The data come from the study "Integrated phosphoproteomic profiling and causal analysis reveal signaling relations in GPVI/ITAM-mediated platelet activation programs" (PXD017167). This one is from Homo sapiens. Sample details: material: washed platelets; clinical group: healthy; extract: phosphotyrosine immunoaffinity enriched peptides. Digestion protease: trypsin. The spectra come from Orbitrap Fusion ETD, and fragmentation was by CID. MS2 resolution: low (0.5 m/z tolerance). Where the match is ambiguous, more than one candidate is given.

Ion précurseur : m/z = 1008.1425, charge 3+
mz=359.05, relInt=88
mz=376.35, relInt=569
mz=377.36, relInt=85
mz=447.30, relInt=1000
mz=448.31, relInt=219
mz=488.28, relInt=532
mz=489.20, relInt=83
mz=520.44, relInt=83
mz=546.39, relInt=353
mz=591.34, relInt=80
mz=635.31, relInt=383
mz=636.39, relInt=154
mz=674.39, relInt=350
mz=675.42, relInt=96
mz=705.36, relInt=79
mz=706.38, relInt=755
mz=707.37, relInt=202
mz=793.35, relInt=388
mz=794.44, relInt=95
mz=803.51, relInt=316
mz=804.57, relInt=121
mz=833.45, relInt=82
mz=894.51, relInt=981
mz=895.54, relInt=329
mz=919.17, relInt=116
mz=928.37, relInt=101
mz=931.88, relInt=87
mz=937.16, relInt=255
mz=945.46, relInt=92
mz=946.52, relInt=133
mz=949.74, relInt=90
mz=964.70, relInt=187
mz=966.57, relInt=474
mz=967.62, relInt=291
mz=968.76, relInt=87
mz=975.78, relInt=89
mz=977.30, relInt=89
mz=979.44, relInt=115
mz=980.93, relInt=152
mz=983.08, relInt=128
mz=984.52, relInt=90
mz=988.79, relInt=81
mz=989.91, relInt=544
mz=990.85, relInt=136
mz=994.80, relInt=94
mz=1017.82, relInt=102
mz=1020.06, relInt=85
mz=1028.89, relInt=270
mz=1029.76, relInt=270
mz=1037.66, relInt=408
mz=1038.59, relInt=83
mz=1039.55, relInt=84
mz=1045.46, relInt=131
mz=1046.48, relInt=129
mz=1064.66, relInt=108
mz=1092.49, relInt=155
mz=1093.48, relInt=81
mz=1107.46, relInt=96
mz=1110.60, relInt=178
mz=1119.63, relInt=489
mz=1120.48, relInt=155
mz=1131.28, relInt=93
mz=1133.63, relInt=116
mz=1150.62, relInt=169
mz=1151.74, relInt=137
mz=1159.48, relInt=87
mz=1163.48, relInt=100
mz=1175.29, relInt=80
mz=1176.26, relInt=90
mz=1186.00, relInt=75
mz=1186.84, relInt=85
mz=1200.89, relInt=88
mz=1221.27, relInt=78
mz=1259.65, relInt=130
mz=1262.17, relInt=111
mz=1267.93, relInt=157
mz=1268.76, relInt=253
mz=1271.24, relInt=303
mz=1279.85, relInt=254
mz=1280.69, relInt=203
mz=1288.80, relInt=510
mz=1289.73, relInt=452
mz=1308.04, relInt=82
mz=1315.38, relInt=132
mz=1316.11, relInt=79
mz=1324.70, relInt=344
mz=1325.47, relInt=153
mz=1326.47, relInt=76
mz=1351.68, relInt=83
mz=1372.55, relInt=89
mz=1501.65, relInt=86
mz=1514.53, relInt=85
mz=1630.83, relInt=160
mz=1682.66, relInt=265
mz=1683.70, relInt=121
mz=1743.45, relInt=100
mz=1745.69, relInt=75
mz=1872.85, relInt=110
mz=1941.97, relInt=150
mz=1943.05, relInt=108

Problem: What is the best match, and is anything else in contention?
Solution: [TMT6plex]-EEFASTC[Trioxidation]PDDEEIELAYEQVAK[TMT6plex]
ID confidence: 85%

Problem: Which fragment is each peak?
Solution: y1 = 376.35; y2 = 447.30; y3 = 546.39; y4 = 674.39; y5 = 803.51; y6 = 966.57; y7 = 1037.66; y8 = 1150.62; y15(2+) = 989.91; b2 = 488.28; b3 = 635.31; b4 = 706.38; b5 = 793.35; b6 = 894.51; b7 = 1045.46; b10 = 1372.55; b11 = 1501.65; b14 = 1872.85; b14(2+) = 937.16; b16(2+) = 1028.89; b17(2+) = 1110.60; b18(2+) = 1175.29; b20(2+) = 1288.80; y8-NH3 = 1133.63; b15-H2O(2+) = 984.52; b16-H2O(2+) = 1020.06; y9 or b20-H2O(2+) = 1279.85; y1 M+1 = 377.36; y2 M+1 = 448.31; b2 M+1 = 489.20; b3 M+1 = 636.39; y4 M+1 = 675.42; b4 M+1 = 707.37; b5 M+1 = 794.44; y5 M+1 = 804.57; b6 M+1 = 895.54; y6 M+1 = 967.62; y7 M+1 = 1038.59; y8 M+1 = 1151.74

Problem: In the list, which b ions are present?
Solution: b2, b3, b4, b5, b6, b7, b10, b11, b14, b16, b17, b18 and b20.

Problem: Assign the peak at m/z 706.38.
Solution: mz=706.38; ion=b4; description=the first 4 residues (EEFA), charge 1+

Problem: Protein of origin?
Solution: Chloride intracellular channel protein 1 (CLIC1, O00299), residues 217 to 238.